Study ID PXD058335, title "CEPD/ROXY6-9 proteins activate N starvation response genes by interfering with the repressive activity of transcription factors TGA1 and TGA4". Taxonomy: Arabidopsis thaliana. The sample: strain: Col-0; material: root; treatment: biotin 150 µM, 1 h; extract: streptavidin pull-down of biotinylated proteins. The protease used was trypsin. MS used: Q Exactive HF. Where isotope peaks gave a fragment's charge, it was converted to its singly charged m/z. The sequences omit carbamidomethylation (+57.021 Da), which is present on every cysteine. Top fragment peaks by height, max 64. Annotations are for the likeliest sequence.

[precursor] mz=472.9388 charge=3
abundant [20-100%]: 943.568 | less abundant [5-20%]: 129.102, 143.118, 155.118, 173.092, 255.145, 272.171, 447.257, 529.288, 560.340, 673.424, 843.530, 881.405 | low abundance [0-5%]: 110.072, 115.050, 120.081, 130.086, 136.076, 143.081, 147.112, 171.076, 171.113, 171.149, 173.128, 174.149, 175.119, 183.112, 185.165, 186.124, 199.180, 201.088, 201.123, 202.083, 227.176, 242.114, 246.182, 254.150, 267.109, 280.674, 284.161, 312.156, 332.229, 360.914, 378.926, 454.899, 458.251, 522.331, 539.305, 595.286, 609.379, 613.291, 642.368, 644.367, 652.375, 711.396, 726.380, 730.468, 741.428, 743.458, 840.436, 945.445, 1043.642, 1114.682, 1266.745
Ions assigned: 673.424 is y6, 560.340 is y5, 129.102 is y1-H2O, 447.257 is y4, 843.530 is y8, 1114.682 is y11, 332.229 is y3, 147.112 is y1, 522.331 is y10++, 115.050 is b2, 613.291 is b8-H2O, 130.086 is y1-NH3, 202.083 is b3, 280.674 is y5++, 1043.642 is y10, 726.380 is b9-H2O
Rank 1: GGSTAVTGILIDGKK - 0.99
Modifications: none; Monoisotopic mass: 1415.7984 Da; Share of listed intensity explained: 22%; Bond coverage: 10 of 14; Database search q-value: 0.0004; Neutral mass: 1415.795 Da; Order not shown by the fragments: V6-T7, G8-I9, G13-K14